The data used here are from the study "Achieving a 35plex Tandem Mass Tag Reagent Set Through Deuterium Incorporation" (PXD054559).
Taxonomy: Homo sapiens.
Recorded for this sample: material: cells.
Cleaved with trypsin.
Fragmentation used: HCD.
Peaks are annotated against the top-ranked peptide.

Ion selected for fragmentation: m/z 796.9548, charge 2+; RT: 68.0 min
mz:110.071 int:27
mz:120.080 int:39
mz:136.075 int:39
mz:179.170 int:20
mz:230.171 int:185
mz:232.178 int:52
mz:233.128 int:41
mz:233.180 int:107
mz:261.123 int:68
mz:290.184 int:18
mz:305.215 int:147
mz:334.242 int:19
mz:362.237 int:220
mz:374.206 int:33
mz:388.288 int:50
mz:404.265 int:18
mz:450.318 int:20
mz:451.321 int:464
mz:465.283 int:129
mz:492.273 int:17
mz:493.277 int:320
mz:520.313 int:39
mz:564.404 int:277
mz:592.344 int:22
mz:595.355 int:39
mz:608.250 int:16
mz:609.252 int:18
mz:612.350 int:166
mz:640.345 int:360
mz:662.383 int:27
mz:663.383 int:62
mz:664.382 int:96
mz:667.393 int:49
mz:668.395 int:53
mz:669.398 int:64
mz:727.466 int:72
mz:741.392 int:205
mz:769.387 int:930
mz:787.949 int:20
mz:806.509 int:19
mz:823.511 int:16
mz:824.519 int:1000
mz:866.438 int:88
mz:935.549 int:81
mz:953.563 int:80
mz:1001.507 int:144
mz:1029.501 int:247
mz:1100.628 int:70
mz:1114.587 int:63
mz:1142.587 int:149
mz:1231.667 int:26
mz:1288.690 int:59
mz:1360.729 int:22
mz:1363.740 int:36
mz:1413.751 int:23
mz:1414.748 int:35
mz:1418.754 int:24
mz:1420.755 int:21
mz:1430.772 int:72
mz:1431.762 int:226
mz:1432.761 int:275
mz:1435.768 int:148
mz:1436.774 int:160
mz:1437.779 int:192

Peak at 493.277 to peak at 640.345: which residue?
The two peaks differ by 147.068; this matches phenylalanine (F), residue mass 147.068.

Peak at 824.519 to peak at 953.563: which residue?
gap=129.044; residue=glutamate (E); residue mass=129.043

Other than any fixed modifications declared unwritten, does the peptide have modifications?
Yes, it has a TMTpro tag on the N-terminus and a TMTpro tag on K8.

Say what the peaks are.
120.080 Imm-F, 136.075 Imm-Y, 233.128 internal PY-CO, 261.123 internal PY, 305.215 cleaved tag, 334.242 a1, 362.237 b1, 374.206 internal PYL, 451.321 y1, 465.283 a2, 493.277 b2, 564.404 y2, 612.350 a3, 640.345 b3, 727.466 y3, 741.392 a4, 769.387 b4, 787.949 prec-H2O²⁺, 806.509 y4-H2O, 824.519 y4, 866.438 b5, 935.549 y5-H2O, 953.563 y5, 1001.507 a6, 1029.501 b6, 1100.628 y6, 1114.587 a7, 1142.587 b7, 1231.667 y7

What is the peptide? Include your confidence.
(tmtpro)-GMFEPYLK(tmtpro)
Estimated confidence: 99%
Other contenders: none found